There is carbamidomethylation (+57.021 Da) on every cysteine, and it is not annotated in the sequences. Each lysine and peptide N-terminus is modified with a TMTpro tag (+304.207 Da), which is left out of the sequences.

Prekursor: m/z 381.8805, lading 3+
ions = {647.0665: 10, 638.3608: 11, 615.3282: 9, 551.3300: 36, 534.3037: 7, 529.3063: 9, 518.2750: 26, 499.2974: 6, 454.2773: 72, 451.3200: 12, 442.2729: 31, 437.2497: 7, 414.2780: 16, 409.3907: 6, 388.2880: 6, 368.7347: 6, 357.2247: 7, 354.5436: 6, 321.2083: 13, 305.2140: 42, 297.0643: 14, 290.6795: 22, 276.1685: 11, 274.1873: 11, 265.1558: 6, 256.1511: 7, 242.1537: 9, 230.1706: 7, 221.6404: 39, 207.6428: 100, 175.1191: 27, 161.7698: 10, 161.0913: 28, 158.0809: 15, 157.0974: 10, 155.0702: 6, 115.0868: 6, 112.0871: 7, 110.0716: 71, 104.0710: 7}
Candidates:
#1 HSPPM[+15.9949]VR: 0.98
Mods: oxidation on M5
Molecular formula: C43[13C]7H83N13[15N]2O13S
Theoretical neutral mass: 1142.6191 Da
Precursor error: +0.5 ppm
Matched intensity: 57%
Protein match: Phosphoribosyl pyrophosphate synthase-associated protein 2 (PRPSAP2, O60256)
Order not fixed by the main ion series: P4-M5
Interpreted peaks:
175.1191	y1
274.1873	y2
518.2750	y4
615.3282	y5
442.2729	b1
221.6404	b1^2+
529.3063	b2
265.1558	b2^2+
357.2247	y3-64
454.2773	y4-64
551.3300	y5-64
638.3608	y6-64
256.1511	b2-18^2+
414.2780	a1
110.0716	imm. H
112.0871	imm. R-17
305.2140	cleaved tag

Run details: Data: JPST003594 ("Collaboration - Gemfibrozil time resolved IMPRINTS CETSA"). The sample under study is from Homo sapiens. Protease: trypsin. Setup: Q Exactive, HCD.